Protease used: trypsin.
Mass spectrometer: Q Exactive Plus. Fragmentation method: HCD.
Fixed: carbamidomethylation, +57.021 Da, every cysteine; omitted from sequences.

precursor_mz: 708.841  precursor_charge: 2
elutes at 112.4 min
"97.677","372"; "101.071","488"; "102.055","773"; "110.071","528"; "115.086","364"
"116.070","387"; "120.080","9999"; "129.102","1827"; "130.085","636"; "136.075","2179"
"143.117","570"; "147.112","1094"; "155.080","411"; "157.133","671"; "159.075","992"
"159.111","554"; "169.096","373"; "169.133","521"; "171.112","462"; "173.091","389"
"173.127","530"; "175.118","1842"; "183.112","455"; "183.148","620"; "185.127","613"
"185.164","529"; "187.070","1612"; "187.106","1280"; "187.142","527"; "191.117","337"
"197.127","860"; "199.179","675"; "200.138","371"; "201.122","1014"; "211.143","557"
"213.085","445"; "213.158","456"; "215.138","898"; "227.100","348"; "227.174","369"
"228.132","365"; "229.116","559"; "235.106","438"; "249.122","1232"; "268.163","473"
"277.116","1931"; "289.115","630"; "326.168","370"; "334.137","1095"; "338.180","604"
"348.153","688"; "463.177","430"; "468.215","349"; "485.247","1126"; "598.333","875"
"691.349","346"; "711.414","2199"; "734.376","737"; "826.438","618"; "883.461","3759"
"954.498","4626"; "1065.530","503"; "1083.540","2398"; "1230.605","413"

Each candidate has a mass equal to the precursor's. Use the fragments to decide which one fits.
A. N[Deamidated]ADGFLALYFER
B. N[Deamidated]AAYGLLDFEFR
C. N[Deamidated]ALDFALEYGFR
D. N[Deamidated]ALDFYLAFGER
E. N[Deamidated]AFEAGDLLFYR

Choice E (N[Deamidated]AFEAGDLLFYR).

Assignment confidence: high
Explained peaks: 175.118 -> y1, 338.180 -> y2, 485.247 -> y3, 598.333 -> y4, 711.414 -> y5, 826.438 -> y6, 883.461 -> y7, 954.498 -> y8, 1083.540 -> y9, 1230.605 -> y10, 187.070 -> b2, 334.137 -> b3, 463.177 -> b4, 1065.530 -> y9-H2O, 159.075 -> a2, 199.179 -> internal LL-CO, 201.122 -> internal DL-CO, 227.174 -> internal LL, 229.116 -> internal DL, 249.122 -> internal FE-CO, 277.116 -> internal FE, 348.153 -> internal AFE, 102.055 -> E immonium, 120.080 -> F immonium, 136.075 -> Y immonium